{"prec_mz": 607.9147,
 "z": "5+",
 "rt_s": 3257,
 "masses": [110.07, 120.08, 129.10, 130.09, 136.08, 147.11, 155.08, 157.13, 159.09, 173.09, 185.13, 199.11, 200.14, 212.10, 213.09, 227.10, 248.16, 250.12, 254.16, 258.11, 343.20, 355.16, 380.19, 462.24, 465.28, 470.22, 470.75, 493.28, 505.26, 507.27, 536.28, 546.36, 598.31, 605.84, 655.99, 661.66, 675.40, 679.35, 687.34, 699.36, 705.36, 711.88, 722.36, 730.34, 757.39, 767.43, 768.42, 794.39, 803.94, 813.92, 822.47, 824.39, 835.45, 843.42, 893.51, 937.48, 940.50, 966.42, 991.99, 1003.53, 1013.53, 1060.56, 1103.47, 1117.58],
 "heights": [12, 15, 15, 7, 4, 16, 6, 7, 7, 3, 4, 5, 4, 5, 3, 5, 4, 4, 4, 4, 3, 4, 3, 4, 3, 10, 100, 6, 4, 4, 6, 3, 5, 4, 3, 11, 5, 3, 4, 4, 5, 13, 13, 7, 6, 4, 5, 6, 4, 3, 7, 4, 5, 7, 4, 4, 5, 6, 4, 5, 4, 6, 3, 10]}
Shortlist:
1) IPEQSVLLLHACAHNPTGVDPRPEQWK (0.60)
Neutral mass: 3034.537 Da
Labelled peaks: 470.75 y7(2+), 147.11 y1, 129.10 y1-18, 110.07 immonium H, 470.22 int PTGVD, 159.09 immonium W, 130.09 y1-17, 794.39 int PRPEQW, 940.50 y7, 705.36 y12(2+), 767.43 b7, 699.36 b20(3+), 687.34 y5, 355.16 int PEQ, 462.24 y7-17(2+), 813.92 b15(2+)

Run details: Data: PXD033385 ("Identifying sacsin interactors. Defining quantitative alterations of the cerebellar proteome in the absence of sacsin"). Species in the dataset: Homo sapiens and Mus musculus. Sample details: strain: C57BL/6; material: cerebellum; genotype: wild type; extract: whole tissue lysate (8 M urea); method: Orbitrap Exploris 480. Proteolysis was carried out with trypsin. The peptide ions were fragmented by HCD.